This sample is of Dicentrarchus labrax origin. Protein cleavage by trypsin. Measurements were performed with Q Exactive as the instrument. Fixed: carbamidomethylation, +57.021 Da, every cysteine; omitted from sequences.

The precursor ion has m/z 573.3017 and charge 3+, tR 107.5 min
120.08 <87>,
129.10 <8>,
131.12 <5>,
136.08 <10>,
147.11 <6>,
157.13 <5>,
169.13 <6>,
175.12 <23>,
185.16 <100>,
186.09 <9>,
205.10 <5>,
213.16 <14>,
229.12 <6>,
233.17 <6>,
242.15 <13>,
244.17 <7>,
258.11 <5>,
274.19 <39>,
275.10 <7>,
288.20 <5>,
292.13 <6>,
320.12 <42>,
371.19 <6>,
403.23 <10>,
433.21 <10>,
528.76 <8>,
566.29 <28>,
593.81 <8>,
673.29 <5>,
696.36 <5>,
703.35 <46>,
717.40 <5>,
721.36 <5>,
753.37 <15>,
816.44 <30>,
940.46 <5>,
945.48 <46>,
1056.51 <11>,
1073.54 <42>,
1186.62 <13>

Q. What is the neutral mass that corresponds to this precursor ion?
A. 1716.883 Da, where the mass equals 3 times (m/z − 1.00728).

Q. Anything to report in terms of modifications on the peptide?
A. No, none.

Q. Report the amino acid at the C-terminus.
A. Arginine [R].

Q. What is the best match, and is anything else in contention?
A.
  VIDGFLQELHYEVR	almost certain, 99%

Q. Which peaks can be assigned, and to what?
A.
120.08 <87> [imm F],
129.10 <8> [unknown],
131.12 <5> [unknown],
136.08 <10> [imm Y],
147.11 <6> [unknown],
157.13 <5> [unknown],
169.13 <6> [unknown],
175.12 <23> [y1],
185.16 <100> [a2],
186.09 <9> [unknown],
205.10 <5> [int. GF],
213.16 <14> [b2],
229.12 <6> [int. ID],
233.17 <6> [unknown],
242.15 <13> [int. LQ],
244.17 <7> [unknown],
258.11 <5> [int. QE],
274.19 <39> [y2],
275.10 <7> [unknown],
288.20 <5> [unknown],
292.13 <6> [unknown],
320.12 <42> [int. DGF],
371.19 <6> [int. LQE],
403.23 <10> [y3],
433.21 <10> [int. IDGF],
528.76 <8> [y8-NH3++],
566.29 <28> [y4],
593.81 <8> [y9++],
673.29 <5> [unknown],
696.36 <5> [unknown],
703.35 <46> [y5],
717.40 <5> [unknown],
721.36 <5> [unknown],
753.37 <15> [y12++],
816.44 <30> [y6],
940.46 <5> [unknown],
945.48 <46> [y7],
1056.51 <11> [y8-NH3],
1073.54 <42> [y8],
1186.62 <13> [y9]

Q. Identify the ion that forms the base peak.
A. m/z 185.16: a2, the first 2 residues (VI), charge 1+, minus CO.

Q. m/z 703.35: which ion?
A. The ion observed at m/z 703.35 is y5. It represents the last 5 residues (HYEVR), charge 1+.